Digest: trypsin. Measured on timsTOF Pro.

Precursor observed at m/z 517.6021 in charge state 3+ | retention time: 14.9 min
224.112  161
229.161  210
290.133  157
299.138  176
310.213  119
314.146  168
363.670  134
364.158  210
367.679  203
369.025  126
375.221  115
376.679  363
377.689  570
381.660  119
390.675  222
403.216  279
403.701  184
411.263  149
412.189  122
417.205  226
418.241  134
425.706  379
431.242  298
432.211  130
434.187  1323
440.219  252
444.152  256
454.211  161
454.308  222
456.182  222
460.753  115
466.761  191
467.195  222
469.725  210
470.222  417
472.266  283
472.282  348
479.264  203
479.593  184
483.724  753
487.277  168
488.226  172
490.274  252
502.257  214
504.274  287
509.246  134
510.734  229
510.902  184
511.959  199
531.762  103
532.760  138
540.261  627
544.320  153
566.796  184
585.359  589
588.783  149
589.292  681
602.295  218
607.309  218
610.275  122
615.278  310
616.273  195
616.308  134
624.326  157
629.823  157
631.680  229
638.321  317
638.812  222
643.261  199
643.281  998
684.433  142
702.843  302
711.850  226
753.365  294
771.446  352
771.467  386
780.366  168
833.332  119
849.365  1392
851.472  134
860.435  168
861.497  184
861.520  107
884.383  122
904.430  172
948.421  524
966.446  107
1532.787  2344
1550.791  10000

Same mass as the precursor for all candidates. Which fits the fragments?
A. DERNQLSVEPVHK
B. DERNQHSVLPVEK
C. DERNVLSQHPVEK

(B)
Compare the matched b and y ions: 2 for A, 14 for B and 6 for C.

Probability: 99%
Fragment assignments: 1550.791 [precursor], 849.365 [b7-H2O], 434.187 [b7++], 643.281 [b5], 483.724 [b8++], 540.261 [b9++], 585.359 [y5], 948.421 [b8-H2O], 771.467 [y7], 472.282 [y4], 638.321 [b11++], 702.843 [b12++], 390.675 [b6++], 629.823 [b11-NH3++], 588.783 [b10++], 684.433 [y6], 310.213 [internal VLP], 381.660 [b6-H2O++], 375.221 [y3], 966.446 [b8], 531.762 [b9-NH3++]